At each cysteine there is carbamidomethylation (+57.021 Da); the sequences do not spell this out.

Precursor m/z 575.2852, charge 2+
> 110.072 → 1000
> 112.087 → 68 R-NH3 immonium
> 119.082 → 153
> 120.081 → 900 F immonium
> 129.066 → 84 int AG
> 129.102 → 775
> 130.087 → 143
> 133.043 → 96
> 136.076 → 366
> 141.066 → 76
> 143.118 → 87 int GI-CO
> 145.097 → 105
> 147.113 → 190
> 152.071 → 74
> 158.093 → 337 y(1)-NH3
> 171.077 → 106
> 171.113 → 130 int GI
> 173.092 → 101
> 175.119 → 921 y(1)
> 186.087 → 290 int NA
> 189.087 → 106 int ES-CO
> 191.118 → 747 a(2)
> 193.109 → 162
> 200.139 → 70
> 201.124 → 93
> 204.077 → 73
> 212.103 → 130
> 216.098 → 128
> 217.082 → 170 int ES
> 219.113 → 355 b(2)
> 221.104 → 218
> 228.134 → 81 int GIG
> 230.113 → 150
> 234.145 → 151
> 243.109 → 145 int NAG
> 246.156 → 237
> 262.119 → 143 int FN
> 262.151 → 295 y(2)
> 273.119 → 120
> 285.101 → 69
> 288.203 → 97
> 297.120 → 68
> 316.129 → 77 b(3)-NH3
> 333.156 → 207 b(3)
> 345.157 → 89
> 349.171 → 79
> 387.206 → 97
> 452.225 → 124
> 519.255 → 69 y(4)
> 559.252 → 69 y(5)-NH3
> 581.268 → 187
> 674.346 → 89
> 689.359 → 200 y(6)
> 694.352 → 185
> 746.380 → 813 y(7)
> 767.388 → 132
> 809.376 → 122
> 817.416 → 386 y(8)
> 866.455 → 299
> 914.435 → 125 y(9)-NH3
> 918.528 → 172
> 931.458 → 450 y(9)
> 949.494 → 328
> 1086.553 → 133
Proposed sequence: AFNAGIGQESR
ID confidence: confident, 99%
Close rivals: none found
Elemental formula: C48H76N16O17; Monoisotopic mass: 1148.5574 Da; Mass error: -1.4 ppm; Explained intensity: 51%; Bonds covered: 7 of 10; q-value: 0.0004; Order not fixed by the main ion series: A1-F2, I6-G7, Q8-E9

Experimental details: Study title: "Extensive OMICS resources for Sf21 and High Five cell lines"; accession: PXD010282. The study covers Spodoptera frugiperda and Trichoplusia ni. Recorded for this sample: strain: Sf21; material: cells; extract: tryptic peptides, high pH reversed-phase prefractionated; method: MaxQuant Andromeda peak list, HCD FTMS. The proteins had been digested by trypsin. The software merged each recognised isotope cluster into one peak at charge 1.